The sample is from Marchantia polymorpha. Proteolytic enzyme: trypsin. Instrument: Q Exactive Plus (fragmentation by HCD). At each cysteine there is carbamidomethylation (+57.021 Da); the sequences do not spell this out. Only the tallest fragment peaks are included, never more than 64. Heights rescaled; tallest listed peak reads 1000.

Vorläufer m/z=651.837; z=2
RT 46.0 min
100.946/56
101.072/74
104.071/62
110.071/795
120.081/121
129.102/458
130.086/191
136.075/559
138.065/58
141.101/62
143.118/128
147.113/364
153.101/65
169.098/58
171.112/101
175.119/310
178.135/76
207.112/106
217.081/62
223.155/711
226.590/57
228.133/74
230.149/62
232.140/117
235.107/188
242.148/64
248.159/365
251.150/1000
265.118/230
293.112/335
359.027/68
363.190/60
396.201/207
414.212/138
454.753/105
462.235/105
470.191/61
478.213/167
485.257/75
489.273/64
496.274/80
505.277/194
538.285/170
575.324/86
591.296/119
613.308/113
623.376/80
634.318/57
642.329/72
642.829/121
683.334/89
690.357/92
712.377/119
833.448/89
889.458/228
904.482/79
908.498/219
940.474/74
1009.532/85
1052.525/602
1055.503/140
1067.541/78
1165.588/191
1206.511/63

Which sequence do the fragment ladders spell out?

The 2+ precursor ion, m/z 651.837, has neutral mass 1301.659 Da.

y ladder, read from the C-terminal end, beginning with water plus a proton (19.018):
y1 147.113: +128.095 = K
y2 248.159: +101.046 = T
y3 363.190: +115.031 = D
y4 478.213: +115.023 = D
y5 591.296: +113.083 = L/I
y6 690.357: +99.061 = V
y8 889.458: +199.101 = maybe A + Q; order not shown
y9 1052.525: +163.067 = Y
Gap from the last y ion to MH+: 250.14 = maybe H + L/I; order not shown

b series, N-terminal residue first, counted from a proton (1.007):
b2 251.150: +250.143 = maybe H + L/I; order not shown
b3 414.212: +163.062 = Y
b4 485.257: +71.045 = A
b5 613.308: +128.051 = Q
b6 712.377: +99.069 = V
b8 940.474: +228.097 = maybe D + L/I, or E + V, or M + P, or N + N; order not shown
b9 1055.503: +115.029 = D
Remainder from the last b ion to MH+ minus water: 229.15 = maybe K + T; order not shown

Together the steps give [250.143 Da]YAQVLDDTK, with each open stretch written as its mass. Read L as L or I.

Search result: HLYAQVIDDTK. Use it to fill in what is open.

The gap of 250.143 is HL, calculated 250.143.
The whole peptide comes to 1301.662 Da, against 1301.659 measured.

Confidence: secure
Marked peaks: 101.072 -> immonium Q; 110.071 -> immonium H; 129.102 -> y1-H2O; 130.086 -> y1-NH3; 136.075 -> immonium Y; 147.113 -> y1; 207.112 -> internal YA-CO; 217.081 -> internal DT; 223.155 -> a2; 228.133 -> internal QV; 230.149 -> y2-H2O; 235.107 -> internal YA; 248.159 -> y2; 251.150 -> b2; 363.190 -> y3; 396.201 -> b3-H2O; 414.212 -> b3; 462.235 -> b8-NH3^2; 478.213 -> y4; 485.257 -> b4; 591.296 -> y5; 613.308 -> b5; 642.829 -> p-H2O^2; 690.357 -> y6; 712.377 -> b6; 889.458 -> y8; 940.474 -> b8; 1052.525 -> y9; 1055.503 -> b9